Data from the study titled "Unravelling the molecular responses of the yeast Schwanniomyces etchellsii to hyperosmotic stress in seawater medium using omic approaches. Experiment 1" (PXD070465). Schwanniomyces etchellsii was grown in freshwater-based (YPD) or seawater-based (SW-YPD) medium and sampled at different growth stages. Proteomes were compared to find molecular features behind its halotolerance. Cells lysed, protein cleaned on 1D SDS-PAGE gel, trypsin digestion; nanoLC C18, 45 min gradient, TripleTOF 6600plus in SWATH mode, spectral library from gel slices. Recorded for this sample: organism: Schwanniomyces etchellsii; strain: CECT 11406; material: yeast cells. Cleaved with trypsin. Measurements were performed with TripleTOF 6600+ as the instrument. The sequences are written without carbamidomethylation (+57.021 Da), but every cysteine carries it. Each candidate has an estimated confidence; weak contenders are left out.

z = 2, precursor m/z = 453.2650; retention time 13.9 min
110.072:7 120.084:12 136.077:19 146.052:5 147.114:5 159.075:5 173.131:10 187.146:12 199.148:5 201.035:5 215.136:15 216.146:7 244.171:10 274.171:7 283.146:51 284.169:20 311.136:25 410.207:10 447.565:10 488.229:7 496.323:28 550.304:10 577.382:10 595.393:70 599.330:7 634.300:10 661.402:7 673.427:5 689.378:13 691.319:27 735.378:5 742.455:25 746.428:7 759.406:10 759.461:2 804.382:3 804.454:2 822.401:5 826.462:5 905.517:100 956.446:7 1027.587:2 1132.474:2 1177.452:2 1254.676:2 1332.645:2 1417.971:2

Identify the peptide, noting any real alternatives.
YFVVIHK
Confidence in the match: fairly confident
Also possible: nothing close

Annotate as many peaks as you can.
110.072 -> imm(H), 120.084 -> imm(F), 136.077 -> imm(Y), 147.114 -> y1, 283.146 -> a2, 284.169 -> y2, 311.136 -> b2, 410.207 -> b3, 496.323 -> y4, 595.393 -> y5, 742.455 -> y6, 759.406 -> b6, 905.517 -> p